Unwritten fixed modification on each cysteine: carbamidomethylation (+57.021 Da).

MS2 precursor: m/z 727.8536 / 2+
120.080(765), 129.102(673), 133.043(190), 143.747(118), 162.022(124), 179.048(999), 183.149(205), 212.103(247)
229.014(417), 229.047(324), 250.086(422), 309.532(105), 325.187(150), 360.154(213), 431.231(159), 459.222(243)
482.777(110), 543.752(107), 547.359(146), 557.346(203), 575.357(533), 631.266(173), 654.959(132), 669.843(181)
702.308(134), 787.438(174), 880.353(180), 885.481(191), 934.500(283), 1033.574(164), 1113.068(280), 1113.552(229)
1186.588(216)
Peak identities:
ion	m/z
immonium F	120.080
immonium C(cam)	133.043
y(1)	179.048
y(2)	250.086
int PDF	360.154
int FSVP	431.231
int VPDF	459.222
a(5)	547.359
b(5)-H2O	557.346
b(5)	575.357
b(7)	787.438
y(8)	880.353
b(8)	934.500
b(9)	1033.574
Peptide matches:
1. KLFSVPDFVGDAC (prob. 99%)
Chemical formula: C66H99N15O20S
Calculated monoisotopic mass: 1453.6912 Da
Precursor error: +1.0 ppm
Bonds covered: 6 of 12
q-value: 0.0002
Protein match: Major vault protein (MVP, Q14764)
Position in protein: 560-572
Order not fixed by the main ion series: K1-V5, P6-D7, G10-D11

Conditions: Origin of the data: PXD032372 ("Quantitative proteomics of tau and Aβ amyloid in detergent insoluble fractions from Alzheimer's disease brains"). The sample originates from Homo sapiens. Digestion of the proteins employed Lys-N. The peptide ions were fragmented by HCD; the mass spectrometer was Orbitrap Eclipse.